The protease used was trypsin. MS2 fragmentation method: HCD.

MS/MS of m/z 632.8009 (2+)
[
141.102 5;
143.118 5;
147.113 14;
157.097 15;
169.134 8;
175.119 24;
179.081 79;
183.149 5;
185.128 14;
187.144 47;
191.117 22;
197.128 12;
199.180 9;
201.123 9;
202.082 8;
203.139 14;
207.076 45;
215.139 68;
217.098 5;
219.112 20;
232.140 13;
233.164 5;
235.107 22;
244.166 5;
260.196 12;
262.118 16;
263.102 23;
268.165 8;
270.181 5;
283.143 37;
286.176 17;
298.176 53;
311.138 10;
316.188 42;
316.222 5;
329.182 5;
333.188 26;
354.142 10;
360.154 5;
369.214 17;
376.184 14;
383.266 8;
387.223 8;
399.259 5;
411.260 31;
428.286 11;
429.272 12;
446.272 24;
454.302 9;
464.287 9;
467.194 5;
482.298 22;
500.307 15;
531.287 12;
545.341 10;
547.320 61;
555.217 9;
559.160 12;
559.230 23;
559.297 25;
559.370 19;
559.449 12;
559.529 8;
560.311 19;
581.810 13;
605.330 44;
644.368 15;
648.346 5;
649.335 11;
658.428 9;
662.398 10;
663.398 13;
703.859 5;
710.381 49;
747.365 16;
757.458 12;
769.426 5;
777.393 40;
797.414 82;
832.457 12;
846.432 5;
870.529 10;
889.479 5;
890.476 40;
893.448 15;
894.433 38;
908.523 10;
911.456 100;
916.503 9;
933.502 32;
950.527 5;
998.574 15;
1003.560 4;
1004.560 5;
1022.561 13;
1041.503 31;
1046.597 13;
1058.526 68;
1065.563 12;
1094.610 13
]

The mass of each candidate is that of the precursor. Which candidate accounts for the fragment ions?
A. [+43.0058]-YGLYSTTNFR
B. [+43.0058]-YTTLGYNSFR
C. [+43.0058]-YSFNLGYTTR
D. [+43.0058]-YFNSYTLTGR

[+43.0058]-YFNSYTLTGR, candidate D. Matched b and y ions: 3 for A, 3 for B, 5 for C and 12 for D.

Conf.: 99%
Interpreted peaks: 175.12 y1, 179.08 a1, 207.08 b1, 232.14 y2, 298.18 internal TLT-H2O, 316.19 internal TLT, 333.19 y3, 354.14 b2, 446.27 y4, 547.32 y5, 555.22 b4, 710.38 y6, 797.41 y7, 893.45 y8-H2O, 894.43 y8-NH3, 911.46 y8, 1041.50 y9-NH3, 1058.53 y9